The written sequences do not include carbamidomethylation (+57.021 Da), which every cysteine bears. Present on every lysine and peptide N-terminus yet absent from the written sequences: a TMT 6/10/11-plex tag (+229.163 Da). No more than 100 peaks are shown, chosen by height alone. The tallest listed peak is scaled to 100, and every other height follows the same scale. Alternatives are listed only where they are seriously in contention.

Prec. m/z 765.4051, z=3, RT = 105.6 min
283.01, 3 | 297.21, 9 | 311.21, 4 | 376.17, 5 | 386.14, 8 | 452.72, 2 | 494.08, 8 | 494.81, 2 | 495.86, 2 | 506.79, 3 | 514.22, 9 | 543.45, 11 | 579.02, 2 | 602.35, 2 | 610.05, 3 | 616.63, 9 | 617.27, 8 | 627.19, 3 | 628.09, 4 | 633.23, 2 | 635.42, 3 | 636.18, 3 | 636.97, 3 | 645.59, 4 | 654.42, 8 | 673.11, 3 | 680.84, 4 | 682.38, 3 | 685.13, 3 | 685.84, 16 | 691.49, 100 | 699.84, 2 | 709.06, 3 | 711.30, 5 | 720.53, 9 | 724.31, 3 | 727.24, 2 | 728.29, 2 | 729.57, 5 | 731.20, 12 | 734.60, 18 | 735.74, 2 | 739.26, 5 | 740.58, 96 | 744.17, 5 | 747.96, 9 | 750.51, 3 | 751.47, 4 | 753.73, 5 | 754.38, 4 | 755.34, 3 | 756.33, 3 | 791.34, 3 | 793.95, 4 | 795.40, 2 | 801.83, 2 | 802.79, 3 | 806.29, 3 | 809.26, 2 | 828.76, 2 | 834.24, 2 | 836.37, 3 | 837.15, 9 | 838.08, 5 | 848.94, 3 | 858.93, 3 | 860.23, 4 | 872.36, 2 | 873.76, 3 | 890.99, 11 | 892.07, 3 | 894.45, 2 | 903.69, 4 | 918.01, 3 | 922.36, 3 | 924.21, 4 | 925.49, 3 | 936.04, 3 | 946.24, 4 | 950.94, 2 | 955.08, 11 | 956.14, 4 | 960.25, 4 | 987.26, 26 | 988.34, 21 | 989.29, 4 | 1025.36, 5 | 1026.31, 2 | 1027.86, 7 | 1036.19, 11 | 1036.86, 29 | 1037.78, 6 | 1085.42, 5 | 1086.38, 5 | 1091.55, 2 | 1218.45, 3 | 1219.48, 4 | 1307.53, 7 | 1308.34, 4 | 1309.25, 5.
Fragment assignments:
y3 +YFG	386.14
y4 +Q	514.22
y5 +L	627.19
y6 +L	740.58
y7 +P	837.15
b4	691.49
b11++	685.84
b15++	890.99
b16++ +Q	955.08
b17++ +Y	1036.86
b12-H2O++	720.53
y7 13C	838.08
Assignment: FQSVPAQPGQTSPLLQYFG
Match probability: 0.99
Next best: none close
Modifications: only the fixed ones; Elemental formula: C104[13C]4H161N24[15N]O30; Monoisotopic mass: 2293.1946 Da; Matched intensity: 43%; Bonds covered: 8 of 18; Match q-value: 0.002; Peptide ends: one end was not made by the enzyme; Order taken from the database: F1-V4, P5-T11, F18-G19

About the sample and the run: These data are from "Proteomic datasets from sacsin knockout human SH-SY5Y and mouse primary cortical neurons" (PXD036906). Origin (species): Mus musculus. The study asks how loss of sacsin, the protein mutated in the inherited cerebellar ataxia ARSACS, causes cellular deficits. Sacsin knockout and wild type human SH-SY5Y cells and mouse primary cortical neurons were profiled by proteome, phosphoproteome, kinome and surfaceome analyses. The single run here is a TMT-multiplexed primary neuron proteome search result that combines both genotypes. Proteins were subjected to digestion with trypsin. For these spectra the fragmentation method was CID. The fragment scans are low resolution (about ±0.5 m/z).